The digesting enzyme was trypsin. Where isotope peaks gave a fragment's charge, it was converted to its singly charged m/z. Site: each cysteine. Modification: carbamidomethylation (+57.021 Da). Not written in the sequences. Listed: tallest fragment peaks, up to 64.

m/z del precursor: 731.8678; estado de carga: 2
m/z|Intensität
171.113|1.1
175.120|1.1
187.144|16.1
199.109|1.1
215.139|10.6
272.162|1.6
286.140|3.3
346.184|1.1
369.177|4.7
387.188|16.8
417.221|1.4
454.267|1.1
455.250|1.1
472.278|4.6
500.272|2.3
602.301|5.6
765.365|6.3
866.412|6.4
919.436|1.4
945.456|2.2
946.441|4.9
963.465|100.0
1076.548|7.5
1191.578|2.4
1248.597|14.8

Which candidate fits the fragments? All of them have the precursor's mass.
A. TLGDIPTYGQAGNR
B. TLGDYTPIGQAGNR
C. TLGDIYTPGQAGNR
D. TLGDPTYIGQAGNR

The peptide is TLGDIPTYGQAGNR (A). Matched b and y ions: 14 for A, 10 for B, 12 for C and 10 for D.

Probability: 0.99
Fragment matches:
| m/z | ion |
|---|---|
| 175.120 | y1 |
| 346.184 | y3 |
| 417.221 | y4 |
| 602.301 | y6 |
| 765.365 | y7 |
| 866.412 | y8 |
| 963.465 | y9 |
| 1076.548 | y10 |
| 1191.578 | y11 |
| 1248.597 | y12 |
| 215.139 | b2 |
| 272.162 | b3 |
| 387.188 | b4 |
| 500.272 | b5 |
| 945.456 | y9-H2O |
| 946.441 | y9-NH3 |
| 369.177 | b4-H2O |
| 187.144 | a2 |
| 472.278 | a5 |
| 171.113 | internal LG |
| 199.109 | internal PT |
| 286.140 | internal LGD |